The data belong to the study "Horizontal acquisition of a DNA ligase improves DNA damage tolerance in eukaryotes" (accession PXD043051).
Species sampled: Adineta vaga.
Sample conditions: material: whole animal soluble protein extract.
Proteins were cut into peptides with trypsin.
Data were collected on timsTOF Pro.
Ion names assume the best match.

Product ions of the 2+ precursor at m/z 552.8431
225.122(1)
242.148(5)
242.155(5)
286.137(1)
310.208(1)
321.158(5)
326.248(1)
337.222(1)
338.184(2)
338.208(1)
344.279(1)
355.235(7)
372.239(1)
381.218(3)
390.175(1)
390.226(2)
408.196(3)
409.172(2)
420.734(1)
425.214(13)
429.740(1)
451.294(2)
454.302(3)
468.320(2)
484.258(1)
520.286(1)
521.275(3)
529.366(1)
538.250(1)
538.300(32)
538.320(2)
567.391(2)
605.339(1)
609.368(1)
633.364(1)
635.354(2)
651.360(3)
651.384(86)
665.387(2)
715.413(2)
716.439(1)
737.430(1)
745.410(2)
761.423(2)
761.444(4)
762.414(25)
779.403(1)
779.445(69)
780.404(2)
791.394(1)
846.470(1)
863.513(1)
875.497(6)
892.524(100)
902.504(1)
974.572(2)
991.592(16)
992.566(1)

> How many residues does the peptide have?
Residues: 9.

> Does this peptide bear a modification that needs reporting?
Negative.

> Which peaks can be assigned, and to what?
338.184: y2 +YR, 425.214: y3 +S, 538.300: y4 +L, 651.384: y5 +L, 779.445: y6 +Q, 390.226: y6++, 892.524: y7 +L, 991.592: y8 +V, 326.248: b3 +LVL, 454.302: b4 +Q, 567.391: b5 +L, 321.158: y2-NH3, 408.196: y3-NH3, 520.286: y4-H2O, 521.275: y4-NH3, 633.364: y5-H2O, 761.423: y6-H2O, 762.414: y6-NH3, 381.218: y6-H2O++, 875.497: y7-NH3, 974.572: y8-NH3, 355.235: int. LQL, 468.320: int. LQLL

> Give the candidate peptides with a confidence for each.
{"LVLQLLSYR": "high"}

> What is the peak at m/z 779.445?
The ion y6 accounts for m/z 779.445: the last 6 residues (QLLSYR), charge 1+.